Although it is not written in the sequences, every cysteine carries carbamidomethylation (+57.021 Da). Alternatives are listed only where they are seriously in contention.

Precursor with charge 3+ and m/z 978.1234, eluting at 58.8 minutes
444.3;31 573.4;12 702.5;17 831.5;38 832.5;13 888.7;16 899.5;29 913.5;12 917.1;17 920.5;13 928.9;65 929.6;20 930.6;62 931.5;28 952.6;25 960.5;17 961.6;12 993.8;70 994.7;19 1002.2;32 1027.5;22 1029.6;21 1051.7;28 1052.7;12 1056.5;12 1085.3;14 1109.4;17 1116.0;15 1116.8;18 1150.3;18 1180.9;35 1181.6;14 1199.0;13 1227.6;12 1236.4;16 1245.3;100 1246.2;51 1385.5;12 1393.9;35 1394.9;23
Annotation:
- y4, 444.3
- y5, 573.4
- y6, 702.5
- y7, 831.5
- y8, 930.6
- y9, 1029.6
- b15++, 888.7
- b16++, 952.6
- b17++, 1002.2
- b18++, 1051.7
- b19++, 1116.0
- b20++, 1180.9
- b21++, 1245.3
- b24++, 1393.9
- y8-NH3, 913.5
- y7 13C, 832.5
- y8 13C, 931.5
Candidates:
  IKAEVEEEMEEAEEEQVVEEEPTVK | 0.90
Formula: C123H198N28O52S
Monoisotopic mass: 2931.3431 Da
Precursor mass error: +1.8 ppm
Matched intensity: 50%
Species: Rattus norvegicus
Precursor neutral mass: 2931.348 Da
Order not shown by the fragments: I1-E15, P22-V24

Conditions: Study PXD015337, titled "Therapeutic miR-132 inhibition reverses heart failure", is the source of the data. The sample derives from Rattus norvegicus. Sample details: material: neonatal rat cardiomyocytes, membrane protein fraction. Proteins were proteolysed with trypsin. Acquisition instrument: Orbitrap Fusion Lumos. Fragment m/z values are accurate only to about 0.5.